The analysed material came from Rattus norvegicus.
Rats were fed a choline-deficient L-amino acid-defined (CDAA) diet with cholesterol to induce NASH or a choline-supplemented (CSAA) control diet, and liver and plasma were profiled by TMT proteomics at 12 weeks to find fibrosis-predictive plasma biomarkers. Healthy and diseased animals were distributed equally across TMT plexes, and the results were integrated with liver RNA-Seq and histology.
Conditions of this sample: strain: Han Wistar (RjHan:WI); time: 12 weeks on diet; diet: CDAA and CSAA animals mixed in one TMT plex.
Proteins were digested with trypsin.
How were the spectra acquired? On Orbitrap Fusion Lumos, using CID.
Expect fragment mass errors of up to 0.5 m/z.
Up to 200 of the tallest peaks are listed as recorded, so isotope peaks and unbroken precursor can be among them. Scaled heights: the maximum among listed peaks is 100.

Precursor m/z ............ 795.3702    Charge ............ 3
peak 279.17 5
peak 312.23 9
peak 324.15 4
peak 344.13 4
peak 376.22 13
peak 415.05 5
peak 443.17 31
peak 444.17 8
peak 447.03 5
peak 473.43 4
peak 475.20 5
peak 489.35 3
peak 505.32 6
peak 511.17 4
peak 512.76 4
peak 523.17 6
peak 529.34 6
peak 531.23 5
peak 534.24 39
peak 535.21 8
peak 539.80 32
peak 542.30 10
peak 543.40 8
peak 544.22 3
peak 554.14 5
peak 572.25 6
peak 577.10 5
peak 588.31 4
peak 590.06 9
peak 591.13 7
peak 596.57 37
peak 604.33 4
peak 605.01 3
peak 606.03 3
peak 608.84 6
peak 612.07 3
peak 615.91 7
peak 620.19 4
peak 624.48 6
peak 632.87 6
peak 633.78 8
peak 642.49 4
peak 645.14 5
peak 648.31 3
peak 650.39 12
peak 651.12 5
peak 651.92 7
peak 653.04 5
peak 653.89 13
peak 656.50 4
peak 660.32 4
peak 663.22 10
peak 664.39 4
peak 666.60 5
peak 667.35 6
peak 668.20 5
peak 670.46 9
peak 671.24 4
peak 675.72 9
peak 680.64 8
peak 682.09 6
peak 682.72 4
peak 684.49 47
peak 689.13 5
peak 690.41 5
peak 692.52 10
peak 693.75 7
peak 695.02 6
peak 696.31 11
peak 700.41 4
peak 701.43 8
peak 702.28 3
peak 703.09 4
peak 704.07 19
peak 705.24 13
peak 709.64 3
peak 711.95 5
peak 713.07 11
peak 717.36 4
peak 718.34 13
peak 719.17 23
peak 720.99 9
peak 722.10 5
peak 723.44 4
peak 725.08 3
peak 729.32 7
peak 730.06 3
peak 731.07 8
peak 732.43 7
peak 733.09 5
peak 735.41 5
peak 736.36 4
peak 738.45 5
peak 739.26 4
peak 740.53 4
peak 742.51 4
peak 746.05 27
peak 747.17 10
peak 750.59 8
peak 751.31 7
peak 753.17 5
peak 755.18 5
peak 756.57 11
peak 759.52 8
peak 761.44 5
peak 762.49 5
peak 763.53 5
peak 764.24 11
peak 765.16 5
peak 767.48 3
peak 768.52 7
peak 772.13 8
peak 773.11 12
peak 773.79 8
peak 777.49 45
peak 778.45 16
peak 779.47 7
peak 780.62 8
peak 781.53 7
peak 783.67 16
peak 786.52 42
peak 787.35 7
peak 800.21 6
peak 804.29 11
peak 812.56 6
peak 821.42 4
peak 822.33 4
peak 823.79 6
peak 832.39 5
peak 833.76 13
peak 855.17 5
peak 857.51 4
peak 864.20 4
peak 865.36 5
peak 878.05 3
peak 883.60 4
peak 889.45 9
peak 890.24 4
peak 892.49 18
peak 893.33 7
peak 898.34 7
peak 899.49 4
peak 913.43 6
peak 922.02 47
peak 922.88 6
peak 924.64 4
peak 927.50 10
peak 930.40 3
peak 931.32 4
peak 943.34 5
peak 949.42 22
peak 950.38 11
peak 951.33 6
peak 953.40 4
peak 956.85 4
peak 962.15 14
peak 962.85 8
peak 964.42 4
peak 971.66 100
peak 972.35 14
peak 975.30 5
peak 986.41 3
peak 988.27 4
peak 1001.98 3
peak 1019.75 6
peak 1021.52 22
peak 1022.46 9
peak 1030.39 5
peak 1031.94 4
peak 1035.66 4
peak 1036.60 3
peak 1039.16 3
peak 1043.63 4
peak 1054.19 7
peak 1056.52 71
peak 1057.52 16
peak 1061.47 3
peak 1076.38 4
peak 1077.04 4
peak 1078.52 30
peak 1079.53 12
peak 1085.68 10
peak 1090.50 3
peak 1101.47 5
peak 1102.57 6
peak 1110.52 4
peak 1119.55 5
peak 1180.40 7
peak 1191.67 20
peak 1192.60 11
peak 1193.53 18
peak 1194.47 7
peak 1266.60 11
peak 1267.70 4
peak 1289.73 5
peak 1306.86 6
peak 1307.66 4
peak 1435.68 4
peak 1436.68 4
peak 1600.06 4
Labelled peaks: 443.17: y4; 542.30: y5; 786.52: y7; 949.42: y8; 1193.53: y10; 692.52: b4; 821.42: b5; 892.49: b6; 1021.52: b7; 1191.67: b9; 596.57: b9++; 653.89: b10++; 1435.68: b11; 718.34: b11++; 922.02: b14++; 971.66: b15++; 1085.68: b17++; 539.80: b8++ or y9++; 1078.52: y9 or b8; 444.17: y4 13C; 787.35: y7 13C; 893.33: b6 13C; 950.38: y8 13C; 1022.46: b7 13C; 1192.60: b9 13C; 1194.47: y10 13C; 1436.68: b11 13C
Leading candidate: [+229.1629]-VTFDEAEGLDEYDEVPMPV
Assignment confidence: 90%
Modifications: a TMT 6/10/11-plex tag on the N-terminus
Share of listed intensity explained: 30%
Bonds covered: 11 of 18
Measured neutral mass: 2383.089 Da
Order not fixed by the main ion series: V1-D4, G8-L9, D13-E14, P16-M17, P18-V19